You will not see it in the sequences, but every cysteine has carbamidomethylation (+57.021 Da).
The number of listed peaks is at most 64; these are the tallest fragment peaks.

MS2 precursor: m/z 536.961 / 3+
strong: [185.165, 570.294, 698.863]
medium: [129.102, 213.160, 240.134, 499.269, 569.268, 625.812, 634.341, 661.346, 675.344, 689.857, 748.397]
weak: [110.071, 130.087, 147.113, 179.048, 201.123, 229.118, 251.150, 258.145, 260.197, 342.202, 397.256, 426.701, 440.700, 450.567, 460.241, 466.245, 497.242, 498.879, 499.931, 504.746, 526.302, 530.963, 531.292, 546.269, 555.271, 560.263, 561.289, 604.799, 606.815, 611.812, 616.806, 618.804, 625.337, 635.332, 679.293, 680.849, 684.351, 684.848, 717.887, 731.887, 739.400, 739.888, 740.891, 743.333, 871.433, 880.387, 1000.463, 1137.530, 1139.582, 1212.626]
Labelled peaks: 147.113 = y1 +K; 260.197 = y2 +L; 397.256 = y3 +H; 526.302 = y4 +E; 1139.582 = y10; 570.294 = y10++; 634.341 = y11++ +K; 698.863 = y12++ +E; 466.245 = y12+++; 748.397 = y13++ +V; 499.269 = y13+++; 213.160 = b2 +LV; 342.202 = b3 +E; 1212.626 = b11; 606.815 = b11++; 675.344 = b12++ +H; 731.887 = b13++ +L; 129.102 = y1-H2O; 130.087 = y1-NH3; 561.289 = y10-H2O++; 625.337 = y11-H2O++; 689.857 = y12-H2O++; 739.888 = y13-NH3++; 185.165 = a2; 530.963 = parent-H2O+++; 531.292 = parent-NH3+++; 201.123 = int. VE-CO; 229.118 = int. VE; 240.134 = int. EK-H2O; 251.150 = int. HL; 258.145 = int. EK; 110.071 = imm H
Proposed sequence: LVEKPSRGSEEHLK, secure
Mods: none; Elemental formula: C69H117N21O23; Theoretical neutral mass: 1607.8631 Da; Matched intensity: 77%; Bond coverage: 8 of 13; Order not shown by the fragments: P5-E10

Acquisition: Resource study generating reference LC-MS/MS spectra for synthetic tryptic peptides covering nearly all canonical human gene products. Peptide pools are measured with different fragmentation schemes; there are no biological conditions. The sample: run type: standard. Fragmented by HCD. These are synthetic peptides, not a digest.